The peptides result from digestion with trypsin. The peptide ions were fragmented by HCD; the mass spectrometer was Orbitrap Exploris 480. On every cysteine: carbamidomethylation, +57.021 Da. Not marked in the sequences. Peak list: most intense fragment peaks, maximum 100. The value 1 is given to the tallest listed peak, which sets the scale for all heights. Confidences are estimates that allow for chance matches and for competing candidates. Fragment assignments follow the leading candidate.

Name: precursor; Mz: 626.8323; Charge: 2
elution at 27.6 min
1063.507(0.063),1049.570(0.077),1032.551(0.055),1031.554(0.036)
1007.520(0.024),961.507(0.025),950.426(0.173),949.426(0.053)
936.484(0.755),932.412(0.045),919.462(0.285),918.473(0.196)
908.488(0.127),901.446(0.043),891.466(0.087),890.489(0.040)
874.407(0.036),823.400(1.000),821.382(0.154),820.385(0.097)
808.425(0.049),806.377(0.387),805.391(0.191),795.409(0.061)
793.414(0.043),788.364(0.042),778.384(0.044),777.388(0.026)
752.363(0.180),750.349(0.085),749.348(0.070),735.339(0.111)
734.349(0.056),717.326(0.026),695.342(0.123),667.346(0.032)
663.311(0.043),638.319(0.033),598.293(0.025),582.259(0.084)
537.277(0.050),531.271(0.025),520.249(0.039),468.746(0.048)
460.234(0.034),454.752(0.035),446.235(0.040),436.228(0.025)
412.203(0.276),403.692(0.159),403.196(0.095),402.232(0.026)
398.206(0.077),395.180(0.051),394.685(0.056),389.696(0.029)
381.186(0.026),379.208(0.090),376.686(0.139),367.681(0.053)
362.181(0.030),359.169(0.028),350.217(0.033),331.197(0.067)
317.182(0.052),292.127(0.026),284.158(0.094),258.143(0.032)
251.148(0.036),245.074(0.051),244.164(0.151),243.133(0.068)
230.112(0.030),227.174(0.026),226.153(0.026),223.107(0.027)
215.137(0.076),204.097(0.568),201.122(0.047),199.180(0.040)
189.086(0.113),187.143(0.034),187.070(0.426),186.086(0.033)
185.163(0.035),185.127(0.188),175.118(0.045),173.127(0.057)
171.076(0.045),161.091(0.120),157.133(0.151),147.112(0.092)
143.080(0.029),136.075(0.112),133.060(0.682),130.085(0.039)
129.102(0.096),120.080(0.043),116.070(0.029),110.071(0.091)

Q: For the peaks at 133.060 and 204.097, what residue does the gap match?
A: The gap comes to 71.037. The residue that fits is alanine (A), residue mass 71.037.

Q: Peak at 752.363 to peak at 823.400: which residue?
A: The gap is 71.037, which matches alanine (A), residue mass 71.037.

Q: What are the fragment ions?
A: 133.06 = y1 +N; 204.10 = y2 +A; 317.18 = y3 +I; 379.21 = b3 +QLH; 436.23 = b4 +G; 537.28 = b5 +T; 638.32 = b6 +T; 752.36 = b7 +N; 376.69 = b7++; 823.40 = b8 +A; 412.20 = b8++; 936.48 = b9 +L; 468.75 = b9++; 1049.57 = b10 +I; 186.09 = y2-H2O; 187.07 = y2-NH3; 362.18 = b3-NH3; 520.25 = b5-NH3; 734.35 = b7-H2O; 735.34 = b7-NH3; 367.68 = b7-H2O++; 805.39 = b8-H2O; 806.38 = b8-NH3; 403.20 = b8-H2O++; 403.69 = b8-NH3++; 918.47 = b9-H2O; 919.46 = b9-NH3; 460.23 = b9-NH3++; 1031.55 = b10-H2O; 795.41 = a8; 908.49 = a9; 157.13 = internal AL-CO; 185.13 = internal AL; 199.18 = internal LI-CO; 227.17 = internal LI; 251.15 = internal LH; 110.07 = immonium H

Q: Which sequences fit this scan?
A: QLHGTTNALIAN
Estimated probability: 95%

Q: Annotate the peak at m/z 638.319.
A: It is b6 at m/z 638.319: the first 6 residues (QLHGTT), charge 1+.

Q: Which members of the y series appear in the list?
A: y1, y2 and y3.

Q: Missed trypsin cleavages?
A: No site was missed.

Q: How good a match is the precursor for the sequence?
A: Calculation gives m/z 626.8359, hence an error of -5.7 ppm.